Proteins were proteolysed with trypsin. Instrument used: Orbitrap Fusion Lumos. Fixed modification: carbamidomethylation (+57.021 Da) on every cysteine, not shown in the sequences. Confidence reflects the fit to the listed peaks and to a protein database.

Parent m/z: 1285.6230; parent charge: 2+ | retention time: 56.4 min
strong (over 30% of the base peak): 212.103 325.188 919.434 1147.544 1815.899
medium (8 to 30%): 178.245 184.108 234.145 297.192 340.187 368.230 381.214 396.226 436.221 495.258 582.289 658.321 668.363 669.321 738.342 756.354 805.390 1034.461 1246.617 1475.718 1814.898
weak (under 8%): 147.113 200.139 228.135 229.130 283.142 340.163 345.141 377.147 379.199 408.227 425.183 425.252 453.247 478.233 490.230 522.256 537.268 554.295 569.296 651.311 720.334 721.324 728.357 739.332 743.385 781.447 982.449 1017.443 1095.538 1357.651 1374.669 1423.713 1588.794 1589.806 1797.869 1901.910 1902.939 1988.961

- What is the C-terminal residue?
  It is lysine (K).

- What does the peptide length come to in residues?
  It has 23 residues.

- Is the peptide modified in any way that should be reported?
  No modification to report.

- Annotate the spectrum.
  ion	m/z
y1	147.113
a2	184.108
int. NI-28	200.139
b2	212.103
int. NI	228.135
y2	234.145
a3	297.192
b3	325.188
int. PEL	340.187
int. AGES	345.141
a4	368.230
int. DNF	377.147
b4-17	379.199
y3	381.214
b4	396.226
int. NFY	425.183
a5	425.252
b5-17	436.221
b5	453.247
y4-17	478.233
int. IDNF	490.230
y4	495.258
a6	554.295
int. PELTQ	569.296
b6	582.289
b7-18	651.311
y5	658.321
int. PELTQV	668.363
b7	669.321
a8	728.357
b8-18	738.342
b8-17	739.332
b8	756.354
y6	805.390
y7	919.434
b10	982.449
y8-17	1017.443
y8	1034.461
b11	1095.538
y9	1147.544
y10	1246.617
y11-17	1357.651
y11	1374.669
b14	1423.713
y12	1475.718
y13	1588.794
y13 iso1	1589.806
y15-17	1797.869
y15	1814.898
y15 iso1	1815.899
y17	1988.961

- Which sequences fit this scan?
  PNIAGESSPELTQVIDNFYNFSK, probability 99%